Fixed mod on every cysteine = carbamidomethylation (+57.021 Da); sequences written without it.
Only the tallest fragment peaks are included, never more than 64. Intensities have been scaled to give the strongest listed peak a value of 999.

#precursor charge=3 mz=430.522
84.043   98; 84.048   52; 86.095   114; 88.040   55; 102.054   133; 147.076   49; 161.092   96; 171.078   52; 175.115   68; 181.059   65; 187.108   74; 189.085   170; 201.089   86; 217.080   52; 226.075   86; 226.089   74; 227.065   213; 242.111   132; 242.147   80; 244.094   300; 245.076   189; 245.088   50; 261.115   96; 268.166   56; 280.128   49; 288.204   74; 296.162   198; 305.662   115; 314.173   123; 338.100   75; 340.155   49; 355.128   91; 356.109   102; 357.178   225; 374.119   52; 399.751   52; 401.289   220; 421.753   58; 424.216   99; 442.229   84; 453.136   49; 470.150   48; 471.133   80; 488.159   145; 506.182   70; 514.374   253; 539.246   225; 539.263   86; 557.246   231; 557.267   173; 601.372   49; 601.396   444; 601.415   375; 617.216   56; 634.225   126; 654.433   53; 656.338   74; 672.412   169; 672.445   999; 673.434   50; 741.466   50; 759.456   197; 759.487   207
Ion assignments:
147.076  y1
261.115  y2
634.225  y5
201.089  b2
314.173  b3
442.229  b4
557.267  b5
656.338  b6
244.094  y2-NH3
488.159  y4-NH3
617.216  y5-NH3
296.162  b3-H2O
424.216  b4-H2O
539.246  b5-H2O
102.054  a1
356.109  int EDE-H2O
357.178  int LQD
374.119  int EDE
86.095  imm L/I
88.040  imm D
Top candidate: EALQDVEDENQ
Conf.: 99%
Other candidates: none
Explained intensity: 30% | Backbone bonds with an ion: 7 of 10 | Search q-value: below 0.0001 | Protein: 14-3-3 protein epsilon (YWHAE, P62258) | Residues: 245-255 | Protein's organism: Homo sapiens | Precursor neutral mass: 1288.544 Da | Residues the ladder does not order: E1-A2, E7-E9

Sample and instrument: The sample originates from Homo sapiens. Digestion was done with trypsin. These spectra were measured on TripleTOF 5600.